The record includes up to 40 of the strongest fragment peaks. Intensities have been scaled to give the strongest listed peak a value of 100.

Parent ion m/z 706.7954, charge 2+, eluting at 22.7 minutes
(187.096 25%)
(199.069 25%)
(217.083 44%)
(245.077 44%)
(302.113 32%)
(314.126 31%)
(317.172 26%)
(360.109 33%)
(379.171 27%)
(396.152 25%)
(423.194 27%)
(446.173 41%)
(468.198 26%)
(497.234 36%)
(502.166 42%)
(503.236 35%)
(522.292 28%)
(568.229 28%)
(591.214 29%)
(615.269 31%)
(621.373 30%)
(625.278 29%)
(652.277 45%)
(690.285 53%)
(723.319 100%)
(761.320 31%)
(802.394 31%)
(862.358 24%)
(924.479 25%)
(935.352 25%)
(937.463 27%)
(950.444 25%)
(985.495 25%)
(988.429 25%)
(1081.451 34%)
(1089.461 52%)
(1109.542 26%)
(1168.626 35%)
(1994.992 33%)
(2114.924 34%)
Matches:
1) TDDGMAVATGSWDS (strong)
Mods: none | Molecular formula: C57H85N15O25S | Precursor mass error: +14.2 ppm | Precursor neutral mass: 1411.576 Da
Fragment annotation:
| m/z | ion |
|---|---|
| 723.319 | y7+ |
| 690.285 | b7+ |
| 652.277 | y6+ |
| 217.083 | b2+ |
| 502.166 | b5-H2O+ |
| 446.173 | internal GSWD |
| 1081.451 | y11+ |
| 761.320 | b8+ |
| 591.214 | b6+ |
| 988.429 | b11-H2O+ |
| 199.069 | b2-H2O+ |
| 862.358 | b9+ |

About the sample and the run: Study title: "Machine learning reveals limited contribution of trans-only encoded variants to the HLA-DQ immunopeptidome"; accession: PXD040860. Species of origin: Homo sapiens. Sample conditions: run type: fraction series; strain: IHW09075; material: HLA-homozygous B lymphoblastoid cells; medium: RPMI with 15% fetal bovine serum and sodium pyruvate; extract: HLA-DQ-bound peptides (SPVL3 antibody affinity eluate); fraction: RP-HPLC fraction 20. Data were acquired on peptides that had not been treated with a protease. Mass spectrometer used: TripleTOF 5600.